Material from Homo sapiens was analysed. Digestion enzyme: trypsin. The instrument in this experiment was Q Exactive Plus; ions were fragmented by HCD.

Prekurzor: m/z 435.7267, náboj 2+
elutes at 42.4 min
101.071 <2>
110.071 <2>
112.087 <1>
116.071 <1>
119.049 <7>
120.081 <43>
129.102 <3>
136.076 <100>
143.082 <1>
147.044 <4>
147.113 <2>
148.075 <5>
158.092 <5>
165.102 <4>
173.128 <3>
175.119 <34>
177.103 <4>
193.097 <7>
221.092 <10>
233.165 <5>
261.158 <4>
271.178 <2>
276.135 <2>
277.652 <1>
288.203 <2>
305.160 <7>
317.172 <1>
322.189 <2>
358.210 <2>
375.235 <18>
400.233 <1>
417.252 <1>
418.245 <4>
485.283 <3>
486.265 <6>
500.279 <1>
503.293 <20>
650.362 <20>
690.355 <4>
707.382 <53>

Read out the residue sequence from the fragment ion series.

For precursor m/z 435.7267 and charge 2+: neutral mass 869.439 Da.

y series, read from the C-terminus, beginning at water plus a proton (19.018):
y1 175.119: +156.101 = R
y2 288.203: +113.084 = L/I
y3 375.235: +87.032 = S
y4 503.293: +128.058 = Q
y5 650.362: +147.069 = F
y6 707.382: +57.020 = G
Spacing between the final y ion and MH+: 163.06 = Y

We match the spectrum to YGFQSLR, calculated mass 869.440 Da. The steps do not tell L from I, so the letters chosen there are not shown by the ladders.

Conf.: very high
Peaks accounted for: 175.119 (y1), 288.203 (y2), 375.235 (y3), 503.293 (y4), 650.362 (y5), 707.382 (y6), 221.092 (b2), 158.092 (y1-NH3), 271.178 (y2-NH3), 358.210 (y3-NH3), 485.283 (y4-H2O), 486.265 (y4-NH3), 317.172 (y5-NH3^2+), 690.355 (y6-NH3), 193.097 (a2), 276.135 (internal-FQ), 101.071 (imm Q), 112.087 (imm R-NH3), 120.081 (imm F), 136.076 (imm Y)